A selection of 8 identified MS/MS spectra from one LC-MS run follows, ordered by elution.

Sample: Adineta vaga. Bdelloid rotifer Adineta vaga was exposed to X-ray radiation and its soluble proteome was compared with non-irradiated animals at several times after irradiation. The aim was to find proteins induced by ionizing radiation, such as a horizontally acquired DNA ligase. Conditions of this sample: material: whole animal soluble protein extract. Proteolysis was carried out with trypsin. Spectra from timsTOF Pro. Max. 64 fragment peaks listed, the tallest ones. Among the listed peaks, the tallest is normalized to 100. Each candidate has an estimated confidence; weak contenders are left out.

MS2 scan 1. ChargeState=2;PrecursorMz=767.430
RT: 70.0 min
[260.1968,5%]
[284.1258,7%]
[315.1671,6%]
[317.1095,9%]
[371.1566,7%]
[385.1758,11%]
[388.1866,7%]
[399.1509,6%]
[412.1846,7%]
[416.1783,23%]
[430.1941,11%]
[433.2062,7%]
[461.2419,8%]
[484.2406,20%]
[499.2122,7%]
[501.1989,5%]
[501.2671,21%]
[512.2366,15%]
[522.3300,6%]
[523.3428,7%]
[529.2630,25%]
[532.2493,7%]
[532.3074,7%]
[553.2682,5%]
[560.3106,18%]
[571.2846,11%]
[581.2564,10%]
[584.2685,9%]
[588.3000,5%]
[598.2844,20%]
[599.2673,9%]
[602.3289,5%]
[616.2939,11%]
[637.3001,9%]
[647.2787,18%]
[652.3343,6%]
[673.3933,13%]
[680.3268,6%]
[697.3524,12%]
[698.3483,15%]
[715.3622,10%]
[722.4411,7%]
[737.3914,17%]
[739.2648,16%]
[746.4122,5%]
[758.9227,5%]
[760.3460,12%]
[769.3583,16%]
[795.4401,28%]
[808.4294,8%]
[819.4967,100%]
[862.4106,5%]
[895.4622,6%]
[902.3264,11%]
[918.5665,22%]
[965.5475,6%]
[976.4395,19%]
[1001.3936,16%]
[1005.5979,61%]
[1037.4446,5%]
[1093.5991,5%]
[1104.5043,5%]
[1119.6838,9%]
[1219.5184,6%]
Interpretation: VSDNISVPSLYVIK
How sure: very high
Next best: none
PTMs: none; Formula: C70H116N16O22; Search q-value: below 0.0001; Precursor neutral mass: 1532.845 Da
Interpreted peaks: y7 819.4967, y9 1005.5979, b5 529.2630, b4 416.1783, y8 918.5665, a5 501.2671, b6-H2O 598.2844, int. PSLYV 560.3106, b5-NH3 512.2366, int. PSLYVI 673.3933, b7-H2O 697.3524, b6 616.2939, int. SDNI 430.1941, b7 715.3622, b6-NH3 599.2673, int. SDN 317.1095, int. PSLY 461.2419, y6 722.4411, b3-H2O 284.1258, y4 522.3300, b4-NH3 399.1509, int. NIS 315.1671, a6 588.3000, prec-NH3++ 758.9227, y2 260.1968

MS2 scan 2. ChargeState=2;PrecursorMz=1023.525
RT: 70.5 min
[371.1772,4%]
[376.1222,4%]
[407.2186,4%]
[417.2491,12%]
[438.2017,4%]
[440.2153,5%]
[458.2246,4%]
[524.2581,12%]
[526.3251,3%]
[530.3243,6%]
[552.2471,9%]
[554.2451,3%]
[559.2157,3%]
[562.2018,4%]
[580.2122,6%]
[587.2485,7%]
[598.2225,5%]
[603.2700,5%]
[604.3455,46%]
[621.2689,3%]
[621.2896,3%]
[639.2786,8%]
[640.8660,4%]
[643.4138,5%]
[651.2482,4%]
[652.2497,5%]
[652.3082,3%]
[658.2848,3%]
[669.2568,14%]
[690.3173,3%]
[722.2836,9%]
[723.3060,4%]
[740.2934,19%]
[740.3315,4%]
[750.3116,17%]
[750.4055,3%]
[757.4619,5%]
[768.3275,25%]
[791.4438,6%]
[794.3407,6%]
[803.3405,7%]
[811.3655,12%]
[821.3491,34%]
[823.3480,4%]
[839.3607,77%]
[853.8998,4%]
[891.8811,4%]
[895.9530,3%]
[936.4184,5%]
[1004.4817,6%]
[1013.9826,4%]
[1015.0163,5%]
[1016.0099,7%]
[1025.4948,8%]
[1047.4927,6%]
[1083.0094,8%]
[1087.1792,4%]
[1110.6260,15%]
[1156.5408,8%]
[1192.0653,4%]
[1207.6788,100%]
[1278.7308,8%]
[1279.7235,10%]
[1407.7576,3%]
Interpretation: AVSMYSEAPPGAQNLIELR
How sure: very high
Next best: none
PTMs: none; Formula: C89H144N24O29S; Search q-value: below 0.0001; Precursor neutral mass: 2045.035 Da
Interpreted peaks: y11 1207.6788, b8 839.3607, y11++ 604.3455, b8-H2O 821.3491, b7 768.3275, b7-H2O 750.3116, y10 1110.6260, a8 811.3655, y3 417.2491, y12 M+1 1279.7235, b5 552.2471, b6 639.2786, y12 1278.7308, y4 530.3243, y5 643.4138, b9 936.4184, y6 757.4619, prec-NH3++ 1015.0163, a7 740.3315, b4-H2O 371.1772, y13 1407.7576, b6-H2O 621.2689

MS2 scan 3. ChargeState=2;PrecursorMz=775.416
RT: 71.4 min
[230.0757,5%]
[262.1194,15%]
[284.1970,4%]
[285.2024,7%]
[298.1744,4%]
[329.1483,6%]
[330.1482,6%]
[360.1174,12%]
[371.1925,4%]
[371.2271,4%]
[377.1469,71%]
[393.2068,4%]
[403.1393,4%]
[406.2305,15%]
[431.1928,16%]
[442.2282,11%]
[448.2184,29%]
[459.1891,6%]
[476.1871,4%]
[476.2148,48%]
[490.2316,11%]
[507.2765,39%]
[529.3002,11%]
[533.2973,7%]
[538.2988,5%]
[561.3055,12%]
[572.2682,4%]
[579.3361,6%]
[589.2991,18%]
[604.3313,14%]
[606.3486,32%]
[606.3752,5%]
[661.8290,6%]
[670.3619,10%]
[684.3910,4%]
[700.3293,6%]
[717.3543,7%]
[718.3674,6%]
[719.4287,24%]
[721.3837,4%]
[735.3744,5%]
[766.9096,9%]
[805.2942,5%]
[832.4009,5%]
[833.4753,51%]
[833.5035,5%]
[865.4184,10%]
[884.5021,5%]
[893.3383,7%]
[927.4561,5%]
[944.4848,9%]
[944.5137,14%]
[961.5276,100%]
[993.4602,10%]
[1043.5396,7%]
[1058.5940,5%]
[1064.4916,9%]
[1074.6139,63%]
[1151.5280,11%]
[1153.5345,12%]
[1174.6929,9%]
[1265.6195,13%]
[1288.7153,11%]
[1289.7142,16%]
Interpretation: FNDVIQNIVTSATK
How sure: very high
Next best: none
PTMs: none; Formula: C68H112N18O23; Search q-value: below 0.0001; Precursor neutral mass: 1548.817 Da
Interpreted peaks: y9 961.5276, b3 377.1469, y10 1074.6139, y8 833.4753, b4 476.2148, y5 507.2765, y6 606.3486, a4 448.2184, y7 719.4287, b5 589.2991, y12 M+1 1289.7142, b2 262.1194, y4 406.2305, y9-NH3 944.5137, b3-NH3 360.1174, a5 561.3055, y12 1288.7153, y10-NH3++ 529.3002, int. NDVI 442.2282, prec-NH3++ 766.9096, b8 944.4848, b6 717.3543, int. NDV 329.1483, b4-NH3 459.1891, b6-NH3 700.3293, int. ND 230.0757, b8-NH3 927.4561, b5-NH3 572.2682

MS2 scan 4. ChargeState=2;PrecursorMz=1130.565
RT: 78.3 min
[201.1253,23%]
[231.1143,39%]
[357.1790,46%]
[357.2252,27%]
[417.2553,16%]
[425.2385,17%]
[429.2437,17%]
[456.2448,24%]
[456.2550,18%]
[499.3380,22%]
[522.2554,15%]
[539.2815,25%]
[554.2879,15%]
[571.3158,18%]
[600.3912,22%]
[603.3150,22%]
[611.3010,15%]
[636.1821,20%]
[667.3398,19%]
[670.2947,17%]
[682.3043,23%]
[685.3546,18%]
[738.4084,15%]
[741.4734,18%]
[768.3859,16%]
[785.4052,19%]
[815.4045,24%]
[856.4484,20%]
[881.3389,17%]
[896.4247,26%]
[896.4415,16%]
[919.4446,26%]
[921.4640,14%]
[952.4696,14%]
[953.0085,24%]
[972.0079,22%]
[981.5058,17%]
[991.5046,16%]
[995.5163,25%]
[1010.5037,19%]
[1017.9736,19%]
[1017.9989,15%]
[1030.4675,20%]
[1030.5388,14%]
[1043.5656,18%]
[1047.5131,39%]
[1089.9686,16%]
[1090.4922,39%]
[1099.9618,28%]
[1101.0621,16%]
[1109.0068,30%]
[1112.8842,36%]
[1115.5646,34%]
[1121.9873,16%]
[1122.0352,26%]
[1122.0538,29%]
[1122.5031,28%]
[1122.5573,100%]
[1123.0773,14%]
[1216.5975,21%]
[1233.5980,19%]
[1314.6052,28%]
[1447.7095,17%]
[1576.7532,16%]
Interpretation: NLEVDLETIWQTTNADNKR
How sure: very high
Next best: none
PTMs: none; Formula: C96H154N28O35; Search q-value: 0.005; Precursor neutral mass: 2259.115 Da
Interpreted peaks: b3 357.1790, y9 1047.5131, prec-NH3++ 1122.0538, y8 919.4446, b4 456.2448, y5 603.3150, y9-NH3 1030.4675, b6-NH3 667.3398, y10 1233.5980, b9-NH3 1010.5037, y12 1447.7095, y3 417.2553, b8-H2O 896.4415, y13 1576.7532, y16++ 952.4696

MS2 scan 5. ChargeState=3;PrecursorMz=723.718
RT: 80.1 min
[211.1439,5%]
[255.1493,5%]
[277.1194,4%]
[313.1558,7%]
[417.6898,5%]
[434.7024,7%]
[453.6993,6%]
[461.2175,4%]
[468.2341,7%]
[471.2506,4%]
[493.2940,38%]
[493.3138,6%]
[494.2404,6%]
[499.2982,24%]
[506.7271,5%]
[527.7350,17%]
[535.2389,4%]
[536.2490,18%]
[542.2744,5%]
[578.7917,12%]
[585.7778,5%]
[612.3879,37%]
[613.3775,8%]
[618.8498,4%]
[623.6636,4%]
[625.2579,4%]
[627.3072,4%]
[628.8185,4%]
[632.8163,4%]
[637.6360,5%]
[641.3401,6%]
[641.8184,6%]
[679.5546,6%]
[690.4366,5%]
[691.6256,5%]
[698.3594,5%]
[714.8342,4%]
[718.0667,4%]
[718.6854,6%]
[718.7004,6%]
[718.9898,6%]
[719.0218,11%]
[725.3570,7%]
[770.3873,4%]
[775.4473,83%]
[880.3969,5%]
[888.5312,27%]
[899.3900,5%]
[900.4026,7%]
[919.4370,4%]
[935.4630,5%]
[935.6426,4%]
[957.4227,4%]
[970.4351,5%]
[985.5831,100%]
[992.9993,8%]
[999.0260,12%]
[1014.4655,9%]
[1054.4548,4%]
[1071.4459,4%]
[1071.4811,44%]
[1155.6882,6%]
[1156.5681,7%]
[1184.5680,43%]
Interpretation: TADSLHQNFGLPIYLNIPR
How sure: very high
Next best: none
PTMs: none; Formula: C99H153N27O28; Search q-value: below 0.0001; Precursor neutral mass: 2168.132 Da
Interpreted peaks: y8 985.5831, y6 775.4473, b10 1071.4811, b11 1184.5680, y8++ 493.2940, y5 612.3879, y7 888.5312, y4 499.2982, b10++ 536.2490, b10-NH3++ 527.7350, y17++ 999.0260, b9 1014.4655, a11 1156.5681, y10 1155.6882, int. LP 211.1439, b10-NH3 1054.4548, b14-H2O++ 770.3873

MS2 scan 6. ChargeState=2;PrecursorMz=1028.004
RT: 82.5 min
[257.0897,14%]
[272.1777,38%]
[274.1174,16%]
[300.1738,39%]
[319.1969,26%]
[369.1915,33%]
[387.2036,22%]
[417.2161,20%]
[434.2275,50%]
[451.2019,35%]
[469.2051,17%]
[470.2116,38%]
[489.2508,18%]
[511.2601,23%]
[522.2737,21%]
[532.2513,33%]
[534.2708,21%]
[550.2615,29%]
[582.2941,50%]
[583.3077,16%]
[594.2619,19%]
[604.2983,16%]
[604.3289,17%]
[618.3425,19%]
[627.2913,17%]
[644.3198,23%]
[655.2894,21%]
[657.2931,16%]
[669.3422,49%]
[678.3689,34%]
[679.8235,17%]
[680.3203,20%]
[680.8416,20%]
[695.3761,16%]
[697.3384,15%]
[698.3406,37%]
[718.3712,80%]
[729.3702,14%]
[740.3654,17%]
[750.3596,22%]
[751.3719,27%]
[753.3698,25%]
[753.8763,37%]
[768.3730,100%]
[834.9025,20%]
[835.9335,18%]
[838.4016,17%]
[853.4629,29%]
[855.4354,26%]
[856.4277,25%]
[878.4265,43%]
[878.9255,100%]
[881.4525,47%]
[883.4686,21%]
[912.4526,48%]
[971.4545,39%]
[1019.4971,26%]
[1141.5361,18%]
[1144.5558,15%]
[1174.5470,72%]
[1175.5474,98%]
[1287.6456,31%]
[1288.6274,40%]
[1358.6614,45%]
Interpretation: LWSYFAIFDGHNGIDTAK
How sure: very high
Next best: none
PTMs: none; Formula: C97H135N23O27; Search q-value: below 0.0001; Precursor neutral mass: 2053.993 Da
Interpreted peaks: b6 768.3730, y11 M+1 1175.5474, y7 718.3712, y11 1174.5470, y4 434.2275, a5 669.3422, y9 912.4526, b7 881.4525, y13 1358.6614, y16++ 878.4265, y17++ 971.4545, b2 300.1738, a2 272.1777, y14++ M+1 753.8763, b3-H2O 369.1915, b4-H2O 532.2513, y12 1287.6456, a7 853.4629, b4 550.2615, y8 855.4354, prec-NH3++ 1019.4971, y3 319.1969, y14++ 753.3698, y12++ 644.3198, b3 387.2036, b6-H2O 750.3596, a4 522.2737, y15++ 834.9025, int. SYFA 469.2051, y8-NH3 838.4016, y6 604.3289, int. WS 274.1174, b5 697.3384

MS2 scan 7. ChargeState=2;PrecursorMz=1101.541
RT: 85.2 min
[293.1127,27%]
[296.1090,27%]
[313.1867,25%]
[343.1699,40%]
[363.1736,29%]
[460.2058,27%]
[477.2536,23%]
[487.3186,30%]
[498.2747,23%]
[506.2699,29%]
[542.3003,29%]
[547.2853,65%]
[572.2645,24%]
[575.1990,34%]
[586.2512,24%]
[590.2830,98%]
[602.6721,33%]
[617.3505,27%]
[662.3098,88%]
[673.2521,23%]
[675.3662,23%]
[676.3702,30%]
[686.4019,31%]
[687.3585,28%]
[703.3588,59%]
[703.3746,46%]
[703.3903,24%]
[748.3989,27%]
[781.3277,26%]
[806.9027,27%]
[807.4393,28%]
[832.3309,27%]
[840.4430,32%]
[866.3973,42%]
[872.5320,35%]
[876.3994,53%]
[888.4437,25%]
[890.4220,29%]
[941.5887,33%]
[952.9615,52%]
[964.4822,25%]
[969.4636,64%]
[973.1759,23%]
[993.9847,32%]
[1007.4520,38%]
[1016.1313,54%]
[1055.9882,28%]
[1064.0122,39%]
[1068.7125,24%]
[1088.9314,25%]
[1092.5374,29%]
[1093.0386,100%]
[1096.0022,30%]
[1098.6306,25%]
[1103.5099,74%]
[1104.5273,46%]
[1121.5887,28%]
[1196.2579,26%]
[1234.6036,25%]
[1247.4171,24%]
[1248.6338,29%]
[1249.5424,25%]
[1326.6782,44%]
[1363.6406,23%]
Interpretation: SPIEYIHEIIMVDDASVDR
How sure: very high
Next best: none
PTMs: none; Formula: C96H152N24O33S; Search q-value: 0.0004; Precursor neutral mass: 2201.067 Da
Interpreted peaks: prec-NH3++ 1093.0386, b5 590.2830, y6 662.3098, y10-NH3 1103.5099, y5 547.2853, b8 969.4636, b6 703.3588, y8 876.3994, y16++ 952.9615, b11 1326.6782, y9 1007.4520, prec-H2O++ 1092.5374, y14++ 806.9027, y15++ 888.4437, b5-H2O 572.2645

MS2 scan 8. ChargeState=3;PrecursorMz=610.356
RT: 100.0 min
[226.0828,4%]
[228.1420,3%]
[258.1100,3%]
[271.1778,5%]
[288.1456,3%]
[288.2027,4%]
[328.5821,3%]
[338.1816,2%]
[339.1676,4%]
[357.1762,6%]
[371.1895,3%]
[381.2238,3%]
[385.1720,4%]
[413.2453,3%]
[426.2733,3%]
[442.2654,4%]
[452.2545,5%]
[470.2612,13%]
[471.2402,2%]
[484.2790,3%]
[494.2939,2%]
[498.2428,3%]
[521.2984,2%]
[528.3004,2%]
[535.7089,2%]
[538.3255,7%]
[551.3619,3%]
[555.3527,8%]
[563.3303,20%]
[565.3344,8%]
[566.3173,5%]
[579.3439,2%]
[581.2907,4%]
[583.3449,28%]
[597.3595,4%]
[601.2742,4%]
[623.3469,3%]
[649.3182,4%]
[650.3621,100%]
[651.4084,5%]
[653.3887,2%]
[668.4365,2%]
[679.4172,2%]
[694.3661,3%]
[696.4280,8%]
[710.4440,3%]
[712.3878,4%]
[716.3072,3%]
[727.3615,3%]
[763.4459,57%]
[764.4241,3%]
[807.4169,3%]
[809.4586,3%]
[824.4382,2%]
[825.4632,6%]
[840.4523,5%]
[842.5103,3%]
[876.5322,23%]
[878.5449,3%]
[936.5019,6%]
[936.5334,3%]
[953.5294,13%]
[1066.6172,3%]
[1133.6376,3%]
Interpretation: LIENIIEQLISFQIR
How sure: very high
Next best: none
PTMs: none; Formula: C84H141N21O24; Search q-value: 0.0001; Precursor neutral mass: 1828.046 Da
Interpreted peaks: y5 650.3621, y6 763.4459, b5 583.3449, y7 876.5322, y4 563.3303, b4 470.2612, b8 953.5294, b6 696.4280, a5 555.3527, b5-H2O 565.3344, int. IEN 357.1762, b8-NH3 936.5019, b5-NH3 566.3173, b4-H2O 452.2545, y2-NH3 271.1778, y2 288.2027, a4 442.2654, int. IEN-H2O 339.1676, int. EQ 258.1100, b9 1066.6172, int. IEQ 371.1895, y9 1133.6376, int. IIEQ 484.2790, a6 668.4365